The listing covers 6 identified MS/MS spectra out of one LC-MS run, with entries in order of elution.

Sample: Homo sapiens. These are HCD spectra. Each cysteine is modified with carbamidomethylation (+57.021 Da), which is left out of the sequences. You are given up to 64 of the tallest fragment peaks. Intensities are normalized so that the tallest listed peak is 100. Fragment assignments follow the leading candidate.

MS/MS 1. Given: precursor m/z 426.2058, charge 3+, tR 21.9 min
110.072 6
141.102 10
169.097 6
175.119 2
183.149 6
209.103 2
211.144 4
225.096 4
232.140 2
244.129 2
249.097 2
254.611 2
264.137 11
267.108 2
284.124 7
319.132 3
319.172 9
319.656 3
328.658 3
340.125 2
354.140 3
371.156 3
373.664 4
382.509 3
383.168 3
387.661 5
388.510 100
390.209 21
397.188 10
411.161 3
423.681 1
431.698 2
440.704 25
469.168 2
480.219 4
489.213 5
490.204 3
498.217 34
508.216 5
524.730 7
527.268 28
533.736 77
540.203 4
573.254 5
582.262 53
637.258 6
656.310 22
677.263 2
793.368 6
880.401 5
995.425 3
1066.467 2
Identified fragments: y1 +R (175.12), y2 +G (232.14), y3 +S (319.17), y4 +A (390.21), y5 +H (527.27), y5++ (264.14), y6 +E (656.31), y6++ (328.66), y7 +H (793.37), y7++ (397.19), y8 +S (880.40), y8++ (440.70), y9 +D (995.43), y9++ (498.22), y10 +A (1066.47), y10++ (533.74), y11++ +P (582.26), y11+++ (388.51), b2 +LP (211.14), y6-H2O++ (319.66), y8-H2O++ (431.70), y9-H2O++ (489.21), y10-H2O++ (524.73), y11-H2O++ (573.25), a2 (183.15), internal PA-CO (141.10), internal PA (169.10), internal HA (209.10), internal SH (225.10), internal HE-H2O (249.10), internal HE (267.11), internal PAD (284.12), internal DSH (340.13), internal SHE (354.14), internal PADS (371.16), internal ADSH (411.16), internal DSHE (469.17), internal PADSH (508.22), internal PADSHE (637.26), imm(H) (110.07)
Candidate: LPADSHEHASGR
Confidence: 0.99
Precursor mass error: -0.0 ppm
Organism: Homo sapiens
Neutral mass: 1275.596 Da

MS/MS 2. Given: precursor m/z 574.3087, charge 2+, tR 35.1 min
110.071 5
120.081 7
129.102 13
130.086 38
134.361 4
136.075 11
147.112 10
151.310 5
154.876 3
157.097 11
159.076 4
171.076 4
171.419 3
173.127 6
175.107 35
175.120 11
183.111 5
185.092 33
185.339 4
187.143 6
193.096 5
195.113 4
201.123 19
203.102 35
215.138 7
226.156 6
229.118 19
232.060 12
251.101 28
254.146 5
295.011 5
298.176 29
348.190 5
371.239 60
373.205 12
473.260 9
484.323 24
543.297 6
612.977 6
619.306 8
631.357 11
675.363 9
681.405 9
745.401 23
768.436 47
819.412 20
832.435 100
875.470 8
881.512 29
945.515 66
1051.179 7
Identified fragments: y1 +R (175.12), y3 +PV (371.24), y4 +L (484.32), y5 +M(ox) (631.36), y6 +N (745.40), y6++ (373.21), y7 +S (832.44), y8 +L (945.52), y8++ (473.26), b2 +TT (203.10), y6-CH4SO (681.41), y7-CH4SO (768.44), y8-CH4SO (881.51), b2-H2O (185.09), b3-H2O (298.18), a2 (175.11), internal LS-CO (173.13), internal LS-H2O (183.11), internal TL-CO (187.14), internal LS (201.12), internal TL (215.14)
Candidate: TTLSNM(ox)LPVR
Confidence: 0.99
Precursor mass error: -3.3 ppm
Organism: Homo sapiens
Neutral mass: 1146.603 Da

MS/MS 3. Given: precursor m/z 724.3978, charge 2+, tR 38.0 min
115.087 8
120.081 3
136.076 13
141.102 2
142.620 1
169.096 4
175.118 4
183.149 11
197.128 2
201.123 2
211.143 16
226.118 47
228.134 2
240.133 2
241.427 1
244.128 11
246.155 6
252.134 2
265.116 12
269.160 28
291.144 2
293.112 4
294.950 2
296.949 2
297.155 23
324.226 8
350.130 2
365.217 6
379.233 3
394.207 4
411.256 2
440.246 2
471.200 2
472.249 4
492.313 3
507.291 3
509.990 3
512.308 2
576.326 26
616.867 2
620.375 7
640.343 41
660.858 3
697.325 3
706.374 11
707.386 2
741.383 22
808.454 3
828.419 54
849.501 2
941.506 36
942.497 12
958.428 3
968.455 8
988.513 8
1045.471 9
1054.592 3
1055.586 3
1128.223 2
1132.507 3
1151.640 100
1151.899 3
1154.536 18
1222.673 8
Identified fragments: y1 +R (175.12), y2 +A (246.16), y4 +PE (472.25), y6 +PA (640.34), y7 +T (741.38), y8 +S (828.42), y9 +L (941.51), y10 +L (1054.59), y11 +P (1151.64), y11++ (576.33), y12 +A (1222.67), b3 +AGP (226.12), b4 +A (297.16), b5 +P (394.21), b6 +L (507.29), b7 +L (620.38), b9 +ST (808.45), b12-H2O (1055.59), a4 (269.16), internal PA-CO (141.10), internal PA (169.10), internal PL-CO (183.15), internal LS (201.12), internal PL (211.14), internal PLL (324.23), internal PAPL (379.23), internal PLLS (411.26), internal PAPLL (492.31), internal PLLST (512.31)
Candidate: AGPAPLLSTPAPEAR
Confidence: 0.99
Precursor mass error: -1.4 ppm
Organism: Homo sapiens
Neutral mass: 1446.781 Da

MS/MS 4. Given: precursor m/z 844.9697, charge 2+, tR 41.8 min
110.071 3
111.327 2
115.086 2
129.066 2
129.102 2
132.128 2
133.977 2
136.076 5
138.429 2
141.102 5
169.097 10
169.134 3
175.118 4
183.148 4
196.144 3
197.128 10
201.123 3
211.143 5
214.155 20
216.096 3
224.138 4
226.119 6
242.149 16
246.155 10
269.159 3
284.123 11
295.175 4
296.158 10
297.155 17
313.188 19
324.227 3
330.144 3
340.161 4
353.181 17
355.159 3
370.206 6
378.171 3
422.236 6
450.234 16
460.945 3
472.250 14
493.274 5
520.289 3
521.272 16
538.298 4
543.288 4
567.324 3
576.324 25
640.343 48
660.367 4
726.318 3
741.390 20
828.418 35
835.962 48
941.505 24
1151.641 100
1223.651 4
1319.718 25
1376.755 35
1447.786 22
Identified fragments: y1 +R (175.12), y2 +A (246.16), y4 +PE (472.25), y5 +A (543.29), y6 +P (640.34), y7 +T (741.39), y8 +S (828.42), y9 +L (941.51), y11 +PL (1151.64), y11++ (576.32), y13 +PA (1319.72), y13++ (660.37), y14 +G (1376.76), y15 +A (1447.79), b2 +QL (242.15), b3 +A (313.19), b4 +G (370.21), b6 +PA (538.30), y11-H2O++ (567.32), b2-H2O (224.14), b3-H2O (295.18), b3-NH3 (296.16), b4-NH3 (353.18), b5-NH3 (450.23), b6-H2O (520.29), b6-NH3 (521.27), a2 (214.16), precursor-H2O++ (835.96), internal AG (129.07), internal PA-CO (141.10), internal PA (169.10), internal PL-CO (183.15), internal LS (201.12), internal PL (211.14), internal AGP (226.12), internal AGPA (297.16), internal PLL (324.23)
Candidate: QLAGPAPLLSTPAPEAR
Confidence: 0.99
Precursor mass error: -0.5 ppm
Organism: Homo sapiens
Neutral mass: 1687.925 Da

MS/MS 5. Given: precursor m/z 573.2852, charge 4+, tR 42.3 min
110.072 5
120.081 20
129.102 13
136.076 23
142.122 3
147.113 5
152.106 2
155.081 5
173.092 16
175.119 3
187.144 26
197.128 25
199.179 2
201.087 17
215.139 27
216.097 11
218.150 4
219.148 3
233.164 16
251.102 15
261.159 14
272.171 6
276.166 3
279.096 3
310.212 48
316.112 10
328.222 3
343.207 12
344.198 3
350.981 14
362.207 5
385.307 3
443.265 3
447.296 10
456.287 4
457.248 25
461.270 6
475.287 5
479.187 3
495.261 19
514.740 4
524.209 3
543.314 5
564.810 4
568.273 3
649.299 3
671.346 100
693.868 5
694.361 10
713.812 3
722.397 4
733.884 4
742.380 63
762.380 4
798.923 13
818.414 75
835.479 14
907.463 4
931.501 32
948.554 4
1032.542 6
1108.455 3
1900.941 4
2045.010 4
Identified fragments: y1 +R (175.12), y3 +PA (343.21), y4 +L (456.29), y6 +EH (722.40), y7 +L (835.48), y8 +I (948.55), y9++ +H (543.31), y12++ +GED (693.87), y13++ +P (742.38), y13+++ (495.26), y14++ +L (798.92), b2 +AE (201.09), b3 +D (316.11), y13-NH3++ (733.88), a2 (173.09), imm(H) (110.07), imm(Y) (136.08)
Candidate: AEDYSQLPGEDHILEHLPAR
Confidence: 0.99
Precursor mass error: +4.0 ppm
Organism: Homo sapiens
Neutral mass: 2289.112 Da

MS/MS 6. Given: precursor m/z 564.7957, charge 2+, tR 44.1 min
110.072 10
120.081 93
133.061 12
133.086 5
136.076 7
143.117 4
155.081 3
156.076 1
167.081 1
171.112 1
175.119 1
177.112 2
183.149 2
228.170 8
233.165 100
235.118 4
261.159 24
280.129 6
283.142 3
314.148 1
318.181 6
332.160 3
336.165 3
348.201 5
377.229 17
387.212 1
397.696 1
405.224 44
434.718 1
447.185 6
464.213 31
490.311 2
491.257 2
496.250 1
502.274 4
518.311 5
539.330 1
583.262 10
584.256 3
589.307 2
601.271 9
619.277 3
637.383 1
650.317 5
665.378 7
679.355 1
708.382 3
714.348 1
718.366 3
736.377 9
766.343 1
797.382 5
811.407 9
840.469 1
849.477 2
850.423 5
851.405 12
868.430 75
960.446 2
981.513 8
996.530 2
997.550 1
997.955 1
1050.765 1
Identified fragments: y1 +N (133.06), y2 +F (280.13), y4 +PS (464.21), y5 +H (601.27), y7 +PL (811.41), y8 +G (868.43), y8++ (434.72), y9 +L (981.51), y9++ (491.26), b2 +FL (261.16), b3 +G (318.18), b6 +PLH (665.38), b9 +PSF (996.53), y4-NH3 (447.19), y5-H2O (583.26), y7-NH3++ (397.70), y8-H2O (850.42), y8-NH3 (851.41), a2 (233.17), a6 (637.38), internal LG-CO (143.12), internal GP (155.08), internal LG (171.11), internal HP (235.12), internal PSF-H2O (314.15), internal PSF (332.16), internal PLH (348.20), internal GPLH (405.22), internal PLHPSF (679.36), imm(H) (110.07), imm(F) (120.08)
Candidate: FLGPLHPSFN
Confidence: 0.99
Precursor mass error: +0.4 ppm
Organism: Homo sapiens
Neutral mass: 1127.577 Da